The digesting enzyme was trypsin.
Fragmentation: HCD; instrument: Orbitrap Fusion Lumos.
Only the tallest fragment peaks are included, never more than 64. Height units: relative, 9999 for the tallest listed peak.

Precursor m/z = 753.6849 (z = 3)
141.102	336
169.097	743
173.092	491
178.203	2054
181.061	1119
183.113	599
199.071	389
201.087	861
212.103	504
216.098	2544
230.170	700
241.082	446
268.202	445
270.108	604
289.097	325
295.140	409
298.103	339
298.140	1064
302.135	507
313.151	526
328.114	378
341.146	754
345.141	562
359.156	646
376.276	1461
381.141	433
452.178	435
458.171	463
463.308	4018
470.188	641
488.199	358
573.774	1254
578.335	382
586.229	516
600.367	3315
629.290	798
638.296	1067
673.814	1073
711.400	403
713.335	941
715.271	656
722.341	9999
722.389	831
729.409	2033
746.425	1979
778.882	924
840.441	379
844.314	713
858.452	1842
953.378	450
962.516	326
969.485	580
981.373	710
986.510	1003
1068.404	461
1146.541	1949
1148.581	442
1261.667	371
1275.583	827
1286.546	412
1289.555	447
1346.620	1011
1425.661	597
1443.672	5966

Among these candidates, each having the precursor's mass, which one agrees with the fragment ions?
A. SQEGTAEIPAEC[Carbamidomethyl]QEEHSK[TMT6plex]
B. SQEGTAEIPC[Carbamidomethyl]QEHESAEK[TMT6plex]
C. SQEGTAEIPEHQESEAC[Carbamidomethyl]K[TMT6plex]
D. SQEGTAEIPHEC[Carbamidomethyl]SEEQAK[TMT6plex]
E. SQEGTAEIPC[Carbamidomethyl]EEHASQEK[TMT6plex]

The answer is A, SQEGTAEIPAEC[Carbamidomethyl]QEEHSK[TMT6plex]. Matched b and y ions by option: 17 for A, 8 for B, 8 for C, 8 for D and 8 for E.

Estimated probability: 99%
Peak assignments: 722.341 y10(2+), 1443.672 y10, 463.308 y2, 600.367 y3, 216.098 b2, 729.409 y4, 1146.541 y7, 858.452 y5, 376.276 y1, 573.774 y7(2+), 673.814 y9(2+), 638.296 y8(2+), 298.140 internal PAE, 1346.620 y9, 986.510 y6, 713.335 y10-18(2+), 778.882 y11(2+), 201.087 internal AE, 1275.583 y8, 629.290 y8-18(2+), 169.097 internal PA, 230.170 whole tag, 715.271 internal PAEC[Carbamidomethyl]QE, 359.156 internal EGTA, 1425.661 y10-18, 969.485 y6-17, 345.141 b3, 586.229 internal PAEC[Carbamidomethyl]Q, 302.135 internal TAE, 173.092 internal TA, 458.171 internal PAEC[Carbamidomethyl], 711.400 y4-18, 199.071 b2-17, 840.441 y5-18, 328.114 b3-17, 141.102 internal PA-28, 289.097 internal C[Carbamidomethyl]Q